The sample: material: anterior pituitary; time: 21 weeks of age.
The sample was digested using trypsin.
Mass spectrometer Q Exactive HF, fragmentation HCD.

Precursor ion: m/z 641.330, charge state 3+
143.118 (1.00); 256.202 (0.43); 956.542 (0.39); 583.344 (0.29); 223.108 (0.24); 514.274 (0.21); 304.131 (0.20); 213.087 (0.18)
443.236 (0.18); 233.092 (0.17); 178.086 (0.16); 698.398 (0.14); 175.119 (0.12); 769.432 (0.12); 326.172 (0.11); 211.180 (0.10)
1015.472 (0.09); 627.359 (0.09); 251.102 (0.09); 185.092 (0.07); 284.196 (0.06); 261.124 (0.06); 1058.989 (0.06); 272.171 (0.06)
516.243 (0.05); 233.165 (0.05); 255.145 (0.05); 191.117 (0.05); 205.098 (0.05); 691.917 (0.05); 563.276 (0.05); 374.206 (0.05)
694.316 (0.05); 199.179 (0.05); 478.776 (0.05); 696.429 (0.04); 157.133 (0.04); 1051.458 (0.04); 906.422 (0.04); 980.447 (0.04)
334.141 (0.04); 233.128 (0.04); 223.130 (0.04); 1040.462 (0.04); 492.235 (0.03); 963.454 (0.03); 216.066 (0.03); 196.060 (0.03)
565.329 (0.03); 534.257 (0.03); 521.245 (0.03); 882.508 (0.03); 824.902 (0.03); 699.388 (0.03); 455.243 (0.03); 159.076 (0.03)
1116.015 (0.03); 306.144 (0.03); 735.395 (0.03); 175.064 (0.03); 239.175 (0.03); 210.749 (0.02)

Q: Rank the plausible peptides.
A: FGETVSYQQLAALAGNPR (prob. 99%)

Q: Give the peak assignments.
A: 514.274 y5, 443.236 y4, 698.398 y7, 175.119 y1, 769.432 y8, 627.359 y6, 272.171 y2, 516.243 b5-H2O, 255.145 y2-NH3, 205.098 b2, 334.141 b3, 1040.462 b9, 534.257 b5, 882.508 y9, 306.144 a3, 735.395 y14-H2O++
Probable co-eluting peptide: DPIPYLPPLEK (2+, m/z 641.36): 213.087 b2, 326.172 b3, 583.344 y5, 696.429 y6, 956.542 y8